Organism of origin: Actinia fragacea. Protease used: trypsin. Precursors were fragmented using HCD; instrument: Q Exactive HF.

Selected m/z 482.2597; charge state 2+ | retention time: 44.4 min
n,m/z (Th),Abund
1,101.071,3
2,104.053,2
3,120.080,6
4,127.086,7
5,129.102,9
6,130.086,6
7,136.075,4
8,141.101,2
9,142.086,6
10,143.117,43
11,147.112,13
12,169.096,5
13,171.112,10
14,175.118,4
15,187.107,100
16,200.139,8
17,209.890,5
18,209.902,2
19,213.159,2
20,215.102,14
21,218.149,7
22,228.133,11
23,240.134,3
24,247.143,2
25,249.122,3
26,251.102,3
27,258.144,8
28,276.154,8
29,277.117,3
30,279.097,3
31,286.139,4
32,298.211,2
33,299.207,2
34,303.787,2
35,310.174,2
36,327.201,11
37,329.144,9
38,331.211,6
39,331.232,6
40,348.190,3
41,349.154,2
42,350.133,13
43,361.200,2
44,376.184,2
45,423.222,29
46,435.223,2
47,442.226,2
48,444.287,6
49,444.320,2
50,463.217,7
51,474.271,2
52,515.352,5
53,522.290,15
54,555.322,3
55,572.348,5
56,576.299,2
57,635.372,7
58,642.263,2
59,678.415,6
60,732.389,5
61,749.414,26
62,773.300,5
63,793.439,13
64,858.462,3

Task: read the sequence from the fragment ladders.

The precursor, m/z 482.2597 with charge state 2+, has neutral mass 962.505 Da.

With water plus a proton (19.018) as the starting point, the y ladder from the C-terminus reads:
y1 147.112: +128.094 = K
y2 276.154: +129.042 = E
y3 423.222: +147.068 = F
y4 522.290: +99.068 = V
y5 635.372: +113.082 = L/I
y6 749.414: +114.042 = N
Interval from the last y ion to the full peptide (MH+): 214.10 = a gap that fits D + V (order open)

b series, reading in from the N-terminus, initial value a proton (1.007):
b2 215.102: +214.095 = a gap that fits D + V (order open)
b3 329.144: +114.042 = N
b4 442.226: +113.082 = L/I

Sequence with mass gaps: [214.095 Da]NLVFEK. I and L are not distinguished.

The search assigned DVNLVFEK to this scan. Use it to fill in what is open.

214.095 Da is DV, whose residues add up to 214.095.
Calculated mass 962.507 Da; observed 962.505 Da.

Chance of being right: 99%
Fragment annotation:
y1: 147.112
y2: 276.154
y3: 423.222
y4: 522.290
y5: 635.372
y6: 749.414
b2: 215.102
b3: 329.144
b4: 442.226
y1-H2O: 129.102
y1-NH3: 130.086
y2-H2O: 258.144
y6-NH3: 732.389
a2: 187.107
int(NL-CO): 200.139
int(LV): 213.159
int(NL): 228.133
int(VF): 247.143
int(FE-CO): 249.122
int(FE): 277.117
int(VNL): 327.201
int(VFE): 376.184
int(NLVF): 474.271
imm(F): 120.080